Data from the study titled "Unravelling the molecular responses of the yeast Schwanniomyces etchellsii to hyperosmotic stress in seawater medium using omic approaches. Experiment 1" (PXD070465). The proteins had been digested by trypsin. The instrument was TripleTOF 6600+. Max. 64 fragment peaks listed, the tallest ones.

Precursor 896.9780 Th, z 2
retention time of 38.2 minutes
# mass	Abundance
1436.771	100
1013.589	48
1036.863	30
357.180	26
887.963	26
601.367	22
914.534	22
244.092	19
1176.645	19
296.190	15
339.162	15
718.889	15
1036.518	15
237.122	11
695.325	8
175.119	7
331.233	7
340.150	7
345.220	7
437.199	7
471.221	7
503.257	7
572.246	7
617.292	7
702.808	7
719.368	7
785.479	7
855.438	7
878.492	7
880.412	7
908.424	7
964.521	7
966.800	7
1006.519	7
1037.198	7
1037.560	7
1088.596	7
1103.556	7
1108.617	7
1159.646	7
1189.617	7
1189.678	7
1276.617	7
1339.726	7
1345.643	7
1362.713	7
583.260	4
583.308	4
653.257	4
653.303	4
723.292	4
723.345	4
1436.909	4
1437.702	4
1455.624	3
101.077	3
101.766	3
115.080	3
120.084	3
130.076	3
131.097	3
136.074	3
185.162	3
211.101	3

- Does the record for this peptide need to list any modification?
  Modifications to report: none.

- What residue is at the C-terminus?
  That is lysine (K).

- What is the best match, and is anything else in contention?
  QDLPYYVEALGNVLAK
Certainty: confident, 99%

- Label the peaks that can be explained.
  1436.771 y13, 1013.589 y10, 357.180 b3, 887.963 parent-H2O++, 601.367 y6, 914.534 y9, 244.092 b2, 1176.645 y11, 339.162 b3-H2O, 718.889 y13++, 331.233 y3, 340.150 b3-NH3, 437.199 b4-NH3, 617.292 b5, 785.479 y8, 1159.646 y11-NH3, 1339.726 y12, 1345.643 b12-H2O, 136.074 imm(Y)

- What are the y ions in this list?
  y3, y6, y8, y9, y10, y11, y12 and y13.

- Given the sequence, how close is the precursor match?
  We calculate m/z 896.9776, so the error is +0.4 ppm.